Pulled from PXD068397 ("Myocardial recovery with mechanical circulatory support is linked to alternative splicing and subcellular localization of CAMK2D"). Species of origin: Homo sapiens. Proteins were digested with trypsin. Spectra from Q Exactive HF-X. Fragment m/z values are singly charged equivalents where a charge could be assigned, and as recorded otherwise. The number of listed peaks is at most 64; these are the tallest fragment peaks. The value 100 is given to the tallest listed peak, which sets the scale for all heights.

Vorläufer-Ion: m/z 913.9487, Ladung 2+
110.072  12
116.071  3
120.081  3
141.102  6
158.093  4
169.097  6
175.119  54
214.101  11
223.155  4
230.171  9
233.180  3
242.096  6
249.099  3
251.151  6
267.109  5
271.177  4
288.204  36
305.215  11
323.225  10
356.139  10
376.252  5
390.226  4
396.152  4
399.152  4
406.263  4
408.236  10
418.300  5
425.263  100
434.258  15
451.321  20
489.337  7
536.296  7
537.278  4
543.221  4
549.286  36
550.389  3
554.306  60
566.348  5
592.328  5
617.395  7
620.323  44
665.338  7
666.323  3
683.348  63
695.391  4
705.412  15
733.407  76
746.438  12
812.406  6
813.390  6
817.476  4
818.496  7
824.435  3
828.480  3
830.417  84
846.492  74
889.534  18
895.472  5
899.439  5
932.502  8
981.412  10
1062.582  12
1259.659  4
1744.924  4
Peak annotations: 175.119 -> y1 +R | 288.204 -> y2 +I | 425.263 -> y3 +H | 554.306 -> y4 +E | 683.348 -> y5 +E | 830.417 -> y6 +F | 981.412 -> y7 +C(triox) | 434.258 -> b1 +(tmtpro)-E | 549.286 -> b2 +D | 620.323 -> b3 +A | 733.407 -> b4 +L | 846.492 -> b5 +I | 158.093 -> y1-NH3 | 271.177 -> y2-NH3 | 408.236 -> y3-NH3 | 536.296 -> y4-H2O | 537.278 -> y4-NH3 | 665.338 -> y5-H2O | 666.323 -> y5-NH3 | 812.406 -> y6-H2O | 813.390 -> y6-NH3 | 828.480 -> b5-H2O | 406.263 -> a1 | 592.328 -> a3 | 705.412 -> a4 | 818.496 -> a5 | 223.155 -> int HI-CO | 249.099 -> int EH-H2O | 251.151 -> int HI | 267.109 -> int EH | 396.152 -> int EEH | 543.221 -> int FEEH | 110.072 -> H immonium | 120.081 -> F immonium | 305.215 -> tag ion
Proposed peptide: (tmtpro)-EDALIC(triox)FEEHIR
Estimated confidence: high
Mods: a TMTpro tag on the N-terminus and trioxidation on C6
Mass error: -0.7 ppm